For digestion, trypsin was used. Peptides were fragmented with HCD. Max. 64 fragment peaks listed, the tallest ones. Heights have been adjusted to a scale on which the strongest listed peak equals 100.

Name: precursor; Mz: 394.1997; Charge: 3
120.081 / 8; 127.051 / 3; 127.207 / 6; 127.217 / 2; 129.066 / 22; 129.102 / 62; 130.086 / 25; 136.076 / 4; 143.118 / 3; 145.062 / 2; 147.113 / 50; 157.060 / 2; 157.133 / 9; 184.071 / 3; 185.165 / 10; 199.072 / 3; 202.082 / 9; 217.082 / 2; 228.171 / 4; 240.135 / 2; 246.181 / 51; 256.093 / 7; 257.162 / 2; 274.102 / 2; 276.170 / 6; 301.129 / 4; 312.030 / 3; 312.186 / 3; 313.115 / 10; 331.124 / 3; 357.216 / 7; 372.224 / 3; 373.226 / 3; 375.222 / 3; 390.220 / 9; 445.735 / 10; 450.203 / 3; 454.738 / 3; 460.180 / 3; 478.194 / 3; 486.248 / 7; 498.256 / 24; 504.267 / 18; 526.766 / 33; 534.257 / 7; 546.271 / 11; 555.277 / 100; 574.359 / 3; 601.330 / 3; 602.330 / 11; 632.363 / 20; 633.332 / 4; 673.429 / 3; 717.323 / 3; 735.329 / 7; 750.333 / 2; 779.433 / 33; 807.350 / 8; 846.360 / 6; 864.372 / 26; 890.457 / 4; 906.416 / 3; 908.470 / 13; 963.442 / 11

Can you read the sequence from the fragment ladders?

Charge 3+ and m/z 394.1997 put the neutral mass of the precursor at 1179.577 Da.

The y ladder begins at 19.018 (water plus a proton) and is read from the C-terminus:
y1 147.113: +128.095 = K
y2 246.181: +99.068 = V
y3 375.222: +129.041 = E
y4 504.267: +129.045 = E
y5 632.363: +128.096 = K
y6 779.433: +147.070 = F
y7 908.470: +129.037 = E
Difference between MH+ and the last y ion: 272.11 = an open gap

That gives [272.11 Da]EFKEEVK; these steps do not settle the rest.

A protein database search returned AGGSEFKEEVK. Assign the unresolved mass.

272.11 Da is AGGS, whose residues add up to 272.112.
Calculated mass 1179.577 Da; observed 1179.577 Da.

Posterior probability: 0.99
Fragment assignments:
m/z 555.277: y10^2
m/z 129.102: y1-18
m/z 246.181: y2
m/z 147.113: y1
m/z 779.433: y6
m/z 526.766: y9^2
m/z 130.086: y1-17
m/z 498.256: y8^2
m/z 129.066: b2
m/z 632.363: y5
m/z 504.267: y4
m/z 908.470: y7
m/z 546.271: y10-18^2
m/z 445.735: y7-18^2
m/z 202.082: internal GGS
m/z 390.220: y6^2
m/z 120.081: imm F
m/z 357.216: y3-18
m/z 534.257: internal EFKE
m/z 486.248: y4-18
m/z 256.093: internal GSE-18
m/z 276.170: internal FK
m/z 890.457: y7-18
m/z 228.171: y2-18
m/z 375.222: y3
m/z 199.072: internal SE-18
m/z 454.738: y7^2
m/z 331.124: internal GGSE
m/z 184.071: internal GGS-18
m/z 127.051: internal GS-18
m/z 145.062: internal GS
m/z 217.082: internal SE
m/z 274.102: internal GSE